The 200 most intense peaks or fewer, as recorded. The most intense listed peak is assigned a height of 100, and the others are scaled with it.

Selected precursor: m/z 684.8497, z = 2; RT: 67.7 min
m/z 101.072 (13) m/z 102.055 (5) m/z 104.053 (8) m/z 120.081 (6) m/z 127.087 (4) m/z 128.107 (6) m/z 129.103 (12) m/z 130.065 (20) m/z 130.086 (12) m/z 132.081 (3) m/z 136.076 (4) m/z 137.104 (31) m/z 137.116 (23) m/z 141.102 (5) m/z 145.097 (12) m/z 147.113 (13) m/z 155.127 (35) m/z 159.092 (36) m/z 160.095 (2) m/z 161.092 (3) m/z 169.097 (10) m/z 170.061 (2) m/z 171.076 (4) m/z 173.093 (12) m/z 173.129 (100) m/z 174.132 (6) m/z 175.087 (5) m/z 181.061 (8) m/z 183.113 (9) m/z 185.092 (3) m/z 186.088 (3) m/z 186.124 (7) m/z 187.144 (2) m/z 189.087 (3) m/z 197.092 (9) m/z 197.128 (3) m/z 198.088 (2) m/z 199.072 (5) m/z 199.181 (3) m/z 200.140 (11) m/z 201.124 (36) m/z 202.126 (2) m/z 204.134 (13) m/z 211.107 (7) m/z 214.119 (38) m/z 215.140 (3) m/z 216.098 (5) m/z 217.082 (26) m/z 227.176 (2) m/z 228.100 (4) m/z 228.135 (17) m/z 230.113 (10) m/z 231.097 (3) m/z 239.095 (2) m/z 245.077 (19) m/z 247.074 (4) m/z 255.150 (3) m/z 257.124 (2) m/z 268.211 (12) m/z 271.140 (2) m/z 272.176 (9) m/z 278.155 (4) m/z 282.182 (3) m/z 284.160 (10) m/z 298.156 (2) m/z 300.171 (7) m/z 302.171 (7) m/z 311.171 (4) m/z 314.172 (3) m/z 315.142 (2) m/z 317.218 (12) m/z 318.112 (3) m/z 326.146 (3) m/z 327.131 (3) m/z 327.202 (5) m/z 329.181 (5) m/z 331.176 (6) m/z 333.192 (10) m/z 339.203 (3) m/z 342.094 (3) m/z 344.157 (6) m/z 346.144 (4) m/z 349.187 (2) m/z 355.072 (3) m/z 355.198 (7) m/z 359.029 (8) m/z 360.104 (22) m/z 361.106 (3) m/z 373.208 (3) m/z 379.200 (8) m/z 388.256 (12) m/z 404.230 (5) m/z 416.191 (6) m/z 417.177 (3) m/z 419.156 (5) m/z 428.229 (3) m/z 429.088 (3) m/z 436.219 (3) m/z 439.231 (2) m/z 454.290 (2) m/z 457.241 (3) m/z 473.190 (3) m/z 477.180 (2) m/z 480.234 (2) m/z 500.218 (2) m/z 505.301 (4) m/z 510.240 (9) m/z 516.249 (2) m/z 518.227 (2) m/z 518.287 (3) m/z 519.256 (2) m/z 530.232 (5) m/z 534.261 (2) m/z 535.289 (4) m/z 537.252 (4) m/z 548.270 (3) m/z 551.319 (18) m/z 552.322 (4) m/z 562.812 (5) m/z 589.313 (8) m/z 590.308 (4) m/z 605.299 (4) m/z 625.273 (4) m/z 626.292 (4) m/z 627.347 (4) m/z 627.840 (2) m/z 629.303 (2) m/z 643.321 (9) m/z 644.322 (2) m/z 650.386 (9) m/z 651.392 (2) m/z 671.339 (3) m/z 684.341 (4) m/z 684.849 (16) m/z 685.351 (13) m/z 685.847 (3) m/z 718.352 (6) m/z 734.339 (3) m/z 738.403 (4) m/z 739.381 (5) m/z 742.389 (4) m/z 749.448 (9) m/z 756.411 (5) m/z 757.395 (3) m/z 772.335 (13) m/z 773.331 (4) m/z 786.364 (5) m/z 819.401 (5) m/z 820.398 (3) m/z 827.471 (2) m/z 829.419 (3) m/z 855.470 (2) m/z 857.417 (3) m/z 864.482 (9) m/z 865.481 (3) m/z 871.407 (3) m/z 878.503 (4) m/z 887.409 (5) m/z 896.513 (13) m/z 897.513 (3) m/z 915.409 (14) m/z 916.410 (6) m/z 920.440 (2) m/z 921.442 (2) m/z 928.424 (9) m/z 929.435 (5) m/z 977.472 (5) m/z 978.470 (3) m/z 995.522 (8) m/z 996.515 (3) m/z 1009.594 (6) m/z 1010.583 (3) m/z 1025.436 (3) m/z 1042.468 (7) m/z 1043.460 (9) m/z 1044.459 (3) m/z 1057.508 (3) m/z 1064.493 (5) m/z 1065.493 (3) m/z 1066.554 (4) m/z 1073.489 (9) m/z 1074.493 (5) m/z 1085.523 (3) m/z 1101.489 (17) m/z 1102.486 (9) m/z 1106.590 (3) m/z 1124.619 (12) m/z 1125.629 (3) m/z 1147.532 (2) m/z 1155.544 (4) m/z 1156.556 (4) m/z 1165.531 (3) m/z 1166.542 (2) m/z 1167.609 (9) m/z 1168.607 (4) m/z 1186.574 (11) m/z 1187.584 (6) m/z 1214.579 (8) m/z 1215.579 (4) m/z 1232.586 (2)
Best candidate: DEDLFR[+10.0083]EWLK[+8.0142]
Confidence in the match: 99%
Chemical formula: C50[13C]12H91N9[15N]6O19; Mass error: +0.6 ppm; Intensity explained: 28%; Protein: Barrier-to-autointegration factor (BANF1, O75531); Taxon: Homo sapiens; Precursor neutral mass: 1367.685 Da; Stretches of unproven order: D1-E2
Peaks accounted for: 102.055: immonium E, 120.081: immonium F, 137.116: y(1)-H2O, 155.127: y(1), 159.092: immonium W, 160.095: immonium W M+1, 217.082: a(2), 245.077: b(2), 268.211: y(2), 342.094: b(3)-H2O, 360.104: b(3), 361.106: b(3) M+1, 454.290: y(3), 473.190: b(4), 505.301: y(7) 2+, 562.812: y(8) 2+, 629.303: FR[+10.0083]EW internal, 684.849: precursor 2+, 685.351: precursor 2+ M+1, 685.847: precursor 2+ M+2, 749.448: y(5), 786.364: b(6), 878.503: y(6)-H2O, 887.409: a(7), 896.513: y(6), 897.513: y(6) M+1, 915.409: b(7), 916.410: b(7) M+1, 1009.594: y(7), 1073.489: a(8), 1074.493: a(8) M+1, 1101.489: b(8), 1102.486: b(8) M+1, 1124.619: y(8), 1125.629: y(8) M+1, 1186.574: a(9), 1187.584: a(9) M+1, 1214.579: b(9), 1215.579: b(9) M+1

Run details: The sample under study is from Homo sapiens. The sample: strain: HEK293T; material: nuclear extract pull-down; extract: mononucleosome pull-down, in-gel digest; bait: H2AK119ub1 mononucleosome and unmodified H2A mononucleosome mixed. Digest: trypsin. Instrument = Q Exactive; fragmentation = HCD.